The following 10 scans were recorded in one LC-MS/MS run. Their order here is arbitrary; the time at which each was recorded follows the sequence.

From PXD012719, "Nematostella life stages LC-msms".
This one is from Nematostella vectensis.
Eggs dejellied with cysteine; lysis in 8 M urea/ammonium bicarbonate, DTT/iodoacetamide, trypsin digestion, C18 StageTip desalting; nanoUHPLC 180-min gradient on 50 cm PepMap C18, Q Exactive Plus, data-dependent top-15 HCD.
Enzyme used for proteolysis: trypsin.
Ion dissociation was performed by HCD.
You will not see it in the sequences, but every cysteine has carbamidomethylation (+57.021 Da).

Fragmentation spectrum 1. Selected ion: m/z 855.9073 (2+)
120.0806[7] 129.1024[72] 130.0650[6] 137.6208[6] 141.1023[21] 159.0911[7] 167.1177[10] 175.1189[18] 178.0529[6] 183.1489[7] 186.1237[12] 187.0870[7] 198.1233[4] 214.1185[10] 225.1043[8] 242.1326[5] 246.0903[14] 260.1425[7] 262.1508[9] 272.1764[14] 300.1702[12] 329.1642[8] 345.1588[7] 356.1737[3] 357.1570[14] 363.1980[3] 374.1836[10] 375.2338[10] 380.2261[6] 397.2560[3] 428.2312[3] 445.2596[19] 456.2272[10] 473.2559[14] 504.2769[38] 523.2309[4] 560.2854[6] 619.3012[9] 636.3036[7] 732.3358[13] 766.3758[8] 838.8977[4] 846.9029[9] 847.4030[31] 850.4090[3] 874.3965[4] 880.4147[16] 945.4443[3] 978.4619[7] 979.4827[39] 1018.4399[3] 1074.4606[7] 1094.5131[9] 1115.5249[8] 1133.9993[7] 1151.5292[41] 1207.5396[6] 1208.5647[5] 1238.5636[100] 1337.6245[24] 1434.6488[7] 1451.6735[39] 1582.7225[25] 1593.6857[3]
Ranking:
* KMNVSGDVNFDELSR (99%)
Matched peaks: 1238.5636 (y11), 1151.5292 (y10), 979.4827 (y8), 1451.6735 (y13), 504.2769 (y4), 847.4030 (p-NH3²⁺), 1582.7225 (y14), 1337.6245 (y12), 445.2596 (a4), 175.1189 (y1), 880.4147 (y7), 473.2559 (b4), 246.0903 (MN internal), 357.1570 (b3-NH3), 732.3358 (b7), 186.1237 (NV-CO internal), 456.2272 (b4-NH3), 214.1185 (NV internal), 375.2338 (y3), 374.1836 (b3), 846.9029 (p-H2O²⁺), 619.3012 (y5), 1094.5131 (y9), 262.1508 (y2), 766.3758 (y6), 260.1425 (b2), 120.0806 (immonium F), 345.1588 (MNV internal), 1434.6488 (y13-NH3), 560.2854 (b5), 1207.5396 (b11), 242.1326 (b2-H2O), 356.1737 (b3-H2O), 945.4443 (b9)
RT (min): 74.4

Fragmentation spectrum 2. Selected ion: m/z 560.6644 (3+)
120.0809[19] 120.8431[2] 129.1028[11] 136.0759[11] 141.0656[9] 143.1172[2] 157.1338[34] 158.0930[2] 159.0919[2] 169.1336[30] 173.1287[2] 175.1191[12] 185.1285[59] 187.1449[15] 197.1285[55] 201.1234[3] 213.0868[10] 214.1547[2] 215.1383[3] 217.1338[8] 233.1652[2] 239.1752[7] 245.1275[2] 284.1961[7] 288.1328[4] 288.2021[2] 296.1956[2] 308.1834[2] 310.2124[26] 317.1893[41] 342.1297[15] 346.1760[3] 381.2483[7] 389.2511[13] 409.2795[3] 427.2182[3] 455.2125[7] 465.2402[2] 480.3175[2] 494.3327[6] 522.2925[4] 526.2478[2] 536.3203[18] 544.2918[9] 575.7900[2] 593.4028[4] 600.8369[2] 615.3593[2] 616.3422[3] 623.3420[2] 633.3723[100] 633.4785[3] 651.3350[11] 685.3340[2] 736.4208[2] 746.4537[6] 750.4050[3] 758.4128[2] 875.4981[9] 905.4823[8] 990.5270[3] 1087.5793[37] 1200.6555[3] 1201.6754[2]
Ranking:
* ALVPVLPDELPFTLR (99%)
Matched peaks: 633.3723 (y5), 185.1285 (b2), 197.1285 (VP internal), 317.1893 (y5²⁺), 1087.5793 (y9), 157.1338 (a2), 169.1336 (VP-CO internal), 310.2124 (LVP internal), 120.0809 (immonium F), 536.3203 (y4), 187.1449 (TL-CO internal), 342.1297 (PDE internal), 389.2511 (y3), 175.1191 (y1), 651.3350 (PVLPDE internal), 213.0868 (PD internal), 544.2918 (y9²⁺), 875.4981 (y7), 217.1338 (PF-CO internal), 455.2125 (LPDE internal), 284.1961 (b3), 381.2483 (b4), 746.4537 (y6), 593.4028 (b6), 522.2925 (PVLPD internal), 1200.6555 (y10), 990.5270 (y8), 409.2795 (LVPV internal), 616.3422 (y5-NH3), 346.1760 (PFT internal), 215.1383 (TL internal), 480.3175 (b5), 296.1956 (VPV internal), 288.2021 (y2), 308.1834 (y5-H2O²⁺), 615.3593 (y5-H2O), 158.0930 (y1-NH3), 245.1275 (PF internal), 600.8369 (y10²⁺)
RT (min): 135.3

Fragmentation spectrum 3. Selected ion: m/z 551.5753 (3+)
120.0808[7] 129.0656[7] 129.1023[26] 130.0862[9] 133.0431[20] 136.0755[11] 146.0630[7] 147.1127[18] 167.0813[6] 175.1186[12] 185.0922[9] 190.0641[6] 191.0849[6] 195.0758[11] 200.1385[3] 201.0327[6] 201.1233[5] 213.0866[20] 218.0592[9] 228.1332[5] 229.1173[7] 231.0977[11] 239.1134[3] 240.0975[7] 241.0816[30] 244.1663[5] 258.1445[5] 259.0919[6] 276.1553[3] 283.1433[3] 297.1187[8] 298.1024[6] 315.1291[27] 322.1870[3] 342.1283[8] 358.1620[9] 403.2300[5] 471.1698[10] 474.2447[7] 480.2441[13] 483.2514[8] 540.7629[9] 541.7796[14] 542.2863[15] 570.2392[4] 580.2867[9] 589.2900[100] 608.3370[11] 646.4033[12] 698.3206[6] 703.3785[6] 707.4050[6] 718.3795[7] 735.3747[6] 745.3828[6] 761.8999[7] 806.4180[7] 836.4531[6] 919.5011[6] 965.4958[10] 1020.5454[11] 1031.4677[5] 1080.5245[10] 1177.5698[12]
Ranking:
* EEGCPDEEVKGFEK (99%)
Matched peaks: 589.2900 (y10²⁺), 241.0816 (b2-H2O), 129.1023 (y1-H2O), 133.0431 (immonium C(cam)), 213.0866 (PD internal), 147.1127 (y1), 480.2441 (y4), 1177.5698 (y10), 608.3370 (y5), 231.0977 (a2), 471.1698 (PDEE internal), 1080.5245 (y9), 965.4958 (y8), 185.0922 (PD-CO internal), 130.0862 (y1-NH3), 580.2867 (y10-H2O²⁺), 358.1620 (EEV internal), 218.0592 (GC internal), 540.7629 (y9²⁺), 483.2514 (y8²⁺), 342.1283 (PDE internal), 474.2447 (y8-H2O²⁺), 120.0808 (immonium F), 229.1173 (EV internal), 259.0919 (b2), 707.4050 (y6), 836.4531 (y7), 190.0641 (GC-CO internal), 298.1024 (b3-H2O), 258.1445 (y2-H2O), 201.1233 (EV-CO internal), 570.2392 (PDEEV internal), 276.1553 (y2)
RT (min): 53.6

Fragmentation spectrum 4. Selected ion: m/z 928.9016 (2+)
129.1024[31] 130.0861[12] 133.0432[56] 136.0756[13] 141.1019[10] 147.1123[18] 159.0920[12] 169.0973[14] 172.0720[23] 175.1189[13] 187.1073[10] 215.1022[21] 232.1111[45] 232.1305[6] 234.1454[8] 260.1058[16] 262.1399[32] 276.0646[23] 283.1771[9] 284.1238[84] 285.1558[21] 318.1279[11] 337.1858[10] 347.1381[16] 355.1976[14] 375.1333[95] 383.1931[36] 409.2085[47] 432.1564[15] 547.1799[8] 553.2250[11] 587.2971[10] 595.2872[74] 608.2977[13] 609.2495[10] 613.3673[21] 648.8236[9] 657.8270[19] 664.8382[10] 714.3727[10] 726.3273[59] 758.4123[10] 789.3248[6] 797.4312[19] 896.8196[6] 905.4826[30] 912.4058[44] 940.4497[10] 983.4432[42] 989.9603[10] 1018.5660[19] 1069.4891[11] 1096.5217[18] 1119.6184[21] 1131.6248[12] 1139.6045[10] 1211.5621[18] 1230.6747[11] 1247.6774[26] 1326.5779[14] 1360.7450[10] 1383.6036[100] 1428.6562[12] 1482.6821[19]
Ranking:
* VDCVGDDIAWMWFDK (99%)
Matched peaks: 1383.6036 (y11), 375.1333 (b3), 595.2872 (y4), 726.3273 (y5), 133.0432 (immonium C(cam)), 409.2085 (y3), 232.1111 (CV-CO internal), 912.4058 (y6), 983.4432 (y7), 262.1399 (y2), 129.1024 (y1-H2O), 276.0646 (DC internal), 215.1022 (b2), 1482.6821 (y12), 1211.5621 (y9), 147.1123 (y1), 1096.5217 (y8), 347.1381 (a3), 260.1058 (CV internal), 432.1564 (DCVG internal), 1326.5779 (y10), 130.0861 (y1-NH3), 159.0920 (immonium W), 318.1279 (WM internal), 187.1073 (a2)
RT (min): 137.6

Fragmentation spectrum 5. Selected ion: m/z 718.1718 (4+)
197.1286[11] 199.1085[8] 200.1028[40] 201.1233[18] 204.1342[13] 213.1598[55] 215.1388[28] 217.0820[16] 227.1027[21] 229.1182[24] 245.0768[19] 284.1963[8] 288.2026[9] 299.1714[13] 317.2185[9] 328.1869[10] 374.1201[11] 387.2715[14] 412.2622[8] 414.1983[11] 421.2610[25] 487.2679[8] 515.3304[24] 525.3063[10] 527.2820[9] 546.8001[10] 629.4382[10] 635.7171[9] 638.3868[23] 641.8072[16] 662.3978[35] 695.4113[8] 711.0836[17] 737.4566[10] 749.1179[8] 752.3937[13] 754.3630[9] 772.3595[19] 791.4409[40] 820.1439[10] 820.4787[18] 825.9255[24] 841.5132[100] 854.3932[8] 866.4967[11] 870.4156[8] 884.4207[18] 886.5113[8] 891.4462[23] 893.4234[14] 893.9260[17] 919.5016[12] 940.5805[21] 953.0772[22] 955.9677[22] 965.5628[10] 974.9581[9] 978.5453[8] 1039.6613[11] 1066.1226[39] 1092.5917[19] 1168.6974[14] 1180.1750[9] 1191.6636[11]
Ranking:
* LVAQVDLPEPVKVDVVEVVPDKAILGK (99%)
Matched peaks: 841.5132 (y8), 213.1598 (b2), 1066.1226 (y20²⁺), 421.2610 (y8²⁺), 638.3868 (PVKVDV internal), 953.0772 (y18²⁺), 940.5805 (y9), 820.4787 (y23³⁺ 13C), 711.0836 (y20³⁺), 1168.6974 (y11), 299.1714 (VAQ internal), 204.1342 (y2), 414.1983 (AQVD internal), 1039.6613 (y10), 328.1869 (VDL internal), 820.1439 (y23³⁺), 525.3063 (PDKAI internal), 965.5628 (b18²⁺), 629.4382 (y6), 1180.1750 (y22²⁺), 635.7171 (y18³⁺), 317.2185 (y3), 412.2622 (b4), 284.1963 (b3), 886.5113 (y25³⁺)
RT (min): 113.4

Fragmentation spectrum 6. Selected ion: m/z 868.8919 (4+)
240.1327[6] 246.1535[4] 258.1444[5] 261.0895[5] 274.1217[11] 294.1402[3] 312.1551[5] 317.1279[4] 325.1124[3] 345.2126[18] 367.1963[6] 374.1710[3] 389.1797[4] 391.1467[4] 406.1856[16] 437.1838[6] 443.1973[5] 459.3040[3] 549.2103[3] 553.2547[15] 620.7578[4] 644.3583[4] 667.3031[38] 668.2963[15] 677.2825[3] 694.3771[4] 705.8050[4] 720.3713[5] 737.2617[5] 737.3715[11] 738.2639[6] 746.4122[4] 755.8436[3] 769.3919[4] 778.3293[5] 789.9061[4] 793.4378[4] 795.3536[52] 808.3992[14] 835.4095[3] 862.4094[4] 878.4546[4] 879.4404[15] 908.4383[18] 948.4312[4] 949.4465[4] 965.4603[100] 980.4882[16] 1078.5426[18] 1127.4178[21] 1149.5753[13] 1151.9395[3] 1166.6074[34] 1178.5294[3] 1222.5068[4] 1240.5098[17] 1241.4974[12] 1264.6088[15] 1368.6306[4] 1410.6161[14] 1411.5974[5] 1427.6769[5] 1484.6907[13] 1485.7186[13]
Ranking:
* VSAMCGMTSSDLLGVMANYGYDAIGIQNFCAR (99%)
Matched peaks: 965.4603 (y8), 795.3536 (y6), 667.3031 (y5), 1127.4178 (b11), 908.4383 (y7), 1078.5426 (y9), 1240.5098 (b12), 406.1856 (y3), 553.2547 (y4), 1264.6088 (y11), 1410.6161 (b14), 1149.5753 (y10), 1484.6907 (y13), 240.1327 (b3-H2O), 1427.6769 (y12), 778.3293 (y6-NH3), 258.1444 (b3), 1222.5068 (b12-H2O), 389.1797 (b4), 948.4312 (y8-NH3), 246.1535 (y2), 391.1467 (TSSD internal), 317.1279 (MAN internal), 1368.6306 (y25²⁺), 549.2103 (b5)
Another precursor seems to contribute: LCYVALDFEQEMQTAASSSSIEK, 3+, precursor 869.74. Ions: 274.1217 (b2), 437.1838 (b3), 720.3713 (b6), 808.3992 (y8), 879.4404 (y9), 980.4882 (y10)
RT (min): 152.8

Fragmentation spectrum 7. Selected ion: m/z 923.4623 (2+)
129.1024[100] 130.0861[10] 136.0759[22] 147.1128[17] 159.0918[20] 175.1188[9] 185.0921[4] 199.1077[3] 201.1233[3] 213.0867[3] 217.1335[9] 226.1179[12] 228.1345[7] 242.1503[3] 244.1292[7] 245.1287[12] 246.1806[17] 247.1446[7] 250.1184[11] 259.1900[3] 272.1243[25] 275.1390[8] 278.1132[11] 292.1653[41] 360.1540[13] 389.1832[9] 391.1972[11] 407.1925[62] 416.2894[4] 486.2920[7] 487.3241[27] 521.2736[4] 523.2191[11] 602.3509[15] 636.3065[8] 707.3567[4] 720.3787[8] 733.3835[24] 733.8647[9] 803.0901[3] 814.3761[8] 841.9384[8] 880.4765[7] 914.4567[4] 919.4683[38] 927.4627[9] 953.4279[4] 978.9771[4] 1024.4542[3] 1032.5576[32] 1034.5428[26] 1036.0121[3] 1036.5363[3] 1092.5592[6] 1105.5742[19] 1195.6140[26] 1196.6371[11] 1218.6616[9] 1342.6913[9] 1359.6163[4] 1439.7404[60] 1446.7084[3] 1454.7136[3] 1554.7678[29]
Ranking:
* YKDPFYLWMDAGIVK (99%)
Matched peaks: 129.1024 (y1-H2O), 407.1925 (b3), 1439.7404 (y12), 292.1653 (b2), 919.4683 (y8), 1032.5576 (y9), 1554.7678 (y13), 487.3241 (y5), 1195.6140 (y10), 733.3835 (y7), 136.0759 (immonium Y), 159.0918 (immonium W), 246.1806 (y2), 147.1128 (y1), 602.3509 (y6), 360.1540 (DPF internal), 245.1287 (PF internal), 523.2191 (DPFY internal), 130.0861 (y1-NH3), 389.1832 (b3-H2O), 927.4627 (b7), 1342.6913 (y11), 217.1335 (PF-CO internal), 275.1390 (b2-NH3), 720.3787 (y12²⁺), 814.3761 (b6), 841.9384 (y14²⁺), 244.1292 (KD internal), 707.3567 (PFYLW internal), 521.2736 (PFYL internal), 416.2894 (y4), 1359.6163 (b10), 914.4567 (p-H2O²⁺), 185.0921 (DP-CO internal), 213.0867 (DP internal), 242.1503 (AGI internal)
RT (min): 118.1

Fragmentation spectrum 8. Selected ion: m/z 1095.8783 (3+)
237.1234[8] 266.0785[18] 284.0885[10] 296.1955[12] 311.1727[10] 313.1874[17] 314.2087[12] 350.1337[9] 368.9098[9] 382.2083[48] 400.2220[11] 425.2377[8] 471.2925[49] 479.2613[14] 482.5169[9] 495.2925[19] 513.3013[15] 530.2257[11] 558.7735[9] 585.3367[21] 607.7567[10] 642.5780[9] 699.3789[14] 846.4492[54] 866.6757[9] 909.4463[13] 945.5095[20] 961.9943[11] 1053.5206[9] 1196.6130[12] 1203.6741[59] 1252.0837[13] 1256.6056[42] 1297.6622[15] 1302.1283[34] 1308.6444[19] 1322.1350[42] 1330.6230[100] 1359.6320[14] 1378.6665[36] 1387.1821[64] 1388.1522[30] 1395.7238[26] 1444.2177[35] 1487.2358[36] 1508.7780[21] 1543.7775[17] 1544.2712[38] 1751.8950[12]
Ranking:
* AQLSLLGTEMDFVEDKLSSEFVFNNPNIK (99%)
Matched peaks: 1330.6230 (y23²⁺), 1387.1821 (y24²⁺), 846.4492 (y7), 471.2925 (y4), 382.2083 (b4-H2O), 1322.1350 (y23-NH3²⁺), 1544.2712 (y27²⁺ 13C), 1378.6665 (y12-NH3), 1487.2358 (y26²⁺), 1302.1283 (y22²⁺), 585.3367 (y5), 1508.7780 (y13), 945.5095 (y8), 1308.6444 (y11), 495.2925 (b5-H2O), 313.1874 (b3), 1543.7775 (y27²⁺), 513.3013 (b5), 699.3789 (y6), 1751.8950 (y15), 296.1955 (LSL-H2O internal), 314.2087 (LSL internal), 400.2220 (b4)
RT (min): 149.5

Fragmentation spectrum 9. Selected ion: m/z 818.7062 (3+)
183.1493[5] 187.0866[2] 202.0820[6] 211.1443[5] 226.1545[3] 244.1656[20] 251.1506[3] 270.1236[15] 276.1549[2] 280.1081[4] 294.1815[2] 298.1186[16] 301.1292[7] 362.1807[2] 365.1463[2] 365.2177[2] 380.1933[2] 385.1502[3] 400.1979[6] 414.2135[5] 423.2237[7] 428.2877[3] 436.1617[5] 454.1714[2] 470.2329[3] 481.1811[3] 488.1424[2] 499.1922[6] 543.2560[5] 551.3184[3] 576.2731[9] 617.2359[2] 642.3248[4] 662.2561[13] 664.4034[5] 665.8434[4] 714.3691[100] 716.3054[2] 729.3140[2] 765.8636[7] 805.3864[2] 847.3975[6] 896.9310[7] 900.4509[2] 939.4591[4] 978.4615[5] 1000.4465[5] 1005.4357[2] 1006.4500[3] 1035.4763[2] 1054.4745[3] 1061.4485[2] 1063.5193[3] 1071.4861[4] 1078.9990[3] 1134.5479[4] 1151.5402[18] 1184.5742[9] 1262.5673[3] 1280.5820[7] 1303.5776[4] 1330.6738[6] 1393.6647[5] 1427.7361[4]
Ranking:
* [Gln->pyro-Glu]-QWSNYVYHIEPDCDLKFEK (99%)
Matched peaks: 1151.5402 (y9), 298.1186 (b2), 270.1236 (a2), 662.2561 (b5), 576.2731 (y9²⁺), 301.1292 (YH internal), 1280.5820 (y10), 765.8636 (y12²⁺), 423.2237 (y3), 896.9310 (y14²⁺), 400.1979 (VYH internal), 847.3975 (y13²⁺), 202.0820 (SN internal), 499.1922 (b4), 978.4615 (y15²⁺), 543.2560 (YHIE internal), 664.4034 (y5), 1393.6647 (y11), 414.2135 (YHI internal), 939.4591 (y7), 280.1081 (b2-H2O), 1303.5776 (b10), 481.1811 (b4-H2O), 551.3184 (y4), 1262.5673 (y10-H2O), 385.1502 (b3), 1078.9990 (y17²⁺), 470.2329 (y7²⁺), 251.1506 (HI internal), 1061.4485 (b8), 365.1463 (SNY internal), 362.1807 (HIE-H2O internal), 488.1424 (PDCD internal), 276.1549 (y2), 380.1933 (HIE internal), 1035.4763 (y16²⁺)
Another precursor seems to contribute: PLPPVAYGNWDALPK, 2+, precursor 819.44. Ions: 211.1443 (b2), 244.1656 (y2), 428.2877 (y4), 900.4509 (y8), 1063.5193 (y9), 1330.6738 (y12), 1427.7361 (y13)
RT (min): 107.7

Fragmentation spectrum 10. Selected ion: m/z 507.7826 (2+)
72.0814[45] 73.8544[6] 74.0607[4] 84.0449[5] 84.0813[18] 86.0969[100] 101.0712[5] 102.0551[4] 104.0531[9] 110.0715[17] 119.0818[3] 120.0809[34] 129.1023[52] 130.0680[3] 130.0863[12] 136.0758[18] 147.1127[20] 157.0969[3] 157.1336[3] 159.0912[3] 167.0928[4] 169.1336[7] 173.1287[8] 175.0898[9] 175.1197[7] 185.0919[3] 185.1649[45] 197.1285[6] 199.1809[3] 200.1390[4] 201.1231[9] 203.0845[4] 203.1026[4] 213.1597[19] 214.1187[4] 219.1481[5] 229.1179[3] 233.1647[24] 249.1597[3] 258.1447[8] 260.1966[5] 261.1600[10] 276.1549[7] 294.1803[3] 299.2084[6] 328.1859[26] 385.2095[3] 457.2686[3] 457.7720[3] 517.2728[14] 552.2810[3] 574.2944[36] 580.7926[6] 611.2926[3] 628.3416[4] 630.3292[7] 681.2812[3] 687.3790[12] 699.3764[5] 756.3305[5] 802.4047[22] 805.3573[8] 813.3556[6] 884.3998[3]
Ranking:
* VLDIGPSGTR (99%)
Matched peaks: 86.0969 (immonium L/I), 185.1649 (a2), 72.0814 (immonium V), 574.2944 (y6), 328.1859 (b3), 802.4047 (y8), 213.1597 (b2), 517.2728 (y5), 687.3790 (y7), 201.1231 (LD-CO internal), 175.1197 (y1), 74.0607 (immonium T), 157.0969 (PS-CO internal), 229.1179 (LD internal), 185.0919 (PS internal)
RT (min): 58.3